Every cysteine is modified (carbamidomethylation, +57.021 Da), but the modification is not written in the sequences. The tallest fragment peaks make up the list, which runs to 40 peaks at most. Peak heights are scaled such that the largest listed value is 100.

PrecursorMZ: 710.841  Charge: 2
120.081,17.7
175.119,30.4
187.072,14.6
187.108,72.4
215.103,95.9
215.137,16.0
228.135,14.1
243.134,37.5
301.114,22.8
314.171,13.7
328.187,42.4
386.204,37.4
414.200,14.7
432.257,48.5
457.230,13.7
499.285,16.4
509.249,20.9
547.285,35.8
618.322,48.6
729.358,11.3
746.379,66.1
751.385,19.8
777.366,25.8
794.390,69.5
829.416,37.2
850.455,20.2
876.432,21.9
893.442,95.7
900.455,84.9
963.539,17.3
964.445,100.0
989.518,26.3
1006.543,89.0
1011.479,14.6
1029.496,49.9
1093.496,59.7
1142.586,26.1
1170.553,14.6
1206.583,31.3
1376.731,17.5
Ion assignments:
- y_1, 175.119
- AD internal, 187.072
- a_2, 187.108
- b_2, 215.103
- LE internal, 243.134
- LEA internal, 314.171
- b_3, 328.187
- y_4, 432.257
- b_4, 457.230
- y_5, 547.285
- y_6, 618.322
- y_7-17, 729.358
- y_7, 746.379
- y_8-64, 829.416
- y_9-64, 900.455
- y_9, 964.445
- y_10-64, 1029.496
- y_10, 1093.496
- y_11-64, 1142.586
- y_11, 1206.583
Call: DVLEAM(+15.99)QADSGIR (confident, 99%)
Modifications: oxidation on M6
Chemical formula: C57H97N17O23S
Calculated monoisotopic mass: 1419.6664 Da
Share of listed intensity explained: 61%
Backbone bonds with an ion: 8 of 12
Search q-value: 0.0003
Protein: Glycerol kinase (glpK, A0ABD0BJI0)
Location: 391-403
Protein's organism: Enterobacter cloacae
Neutral mass: 1419.667 Da
Order not shown by the fragments: D1-V2, A5-M6, S10-I12

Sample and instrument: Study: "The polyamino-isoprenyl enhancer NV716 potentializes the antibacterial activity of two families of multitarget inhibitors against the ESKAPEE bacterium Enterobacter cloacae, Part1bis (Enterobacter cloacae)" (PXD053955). Sample organism: Enterobacter cloacae. Conditions of this sample: strain: ATCC 23355; material: cell lysate; extract: streptavidin enrichment of click-labelled proteins. Proteins were subjected to digestion with trypsin. Instrument for these spectra: Q Exactive Plus. Fragment m/z values are singly charged equivalents where a charge could be assigned, and as recorded otherwise.